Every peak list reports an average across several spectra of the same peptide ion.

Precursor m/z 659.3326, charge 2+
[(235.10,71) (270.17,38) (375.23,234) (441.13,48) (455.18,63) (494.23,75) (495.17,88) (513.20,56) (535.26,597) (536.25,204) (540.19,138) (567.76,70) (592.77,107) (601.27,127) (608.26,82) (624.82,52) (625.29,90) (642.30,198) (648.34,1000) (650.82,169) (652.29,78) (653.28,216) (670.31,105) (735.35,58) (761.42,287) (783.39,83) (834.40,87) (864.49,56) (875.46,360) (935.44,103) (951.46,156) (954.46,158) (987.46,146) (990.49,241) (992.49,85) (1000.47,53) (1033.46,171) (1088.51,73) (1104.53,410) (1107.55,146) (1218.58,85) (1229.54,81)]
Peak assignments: 375.23 is y3; 535.26 is y4; 648.34 is y5; 761.42 is y6; 875.46 is y7; 990.49 is y8; 1104.53 is y9; 1218.58 is y10; 670.31 is b6; 783.39 is b7; 601.27 is y10-NH3(2+); 540.19 is b5-NH3; 652.29 is b6-H2O; 653.28 is b6-NH3; 642.30 is a6; 650.82 is prec-NH3(2+); 536.25 is y4+i
Top candidate: VNNDNIIC[+57.0215]SIR
Certainty: 99%
Mods: carbamidomethylation on C8 | Elemental formula: C53H92N18O19S | Calculated monoisotopic mass: 1316.6507 Da | Explained intensity: 67% | Backbone bonds with an ion: 8 of 10 | Stretches of unproven order: S9-R11

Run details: The material is from Zea mays. Acquired with CID fragmentation.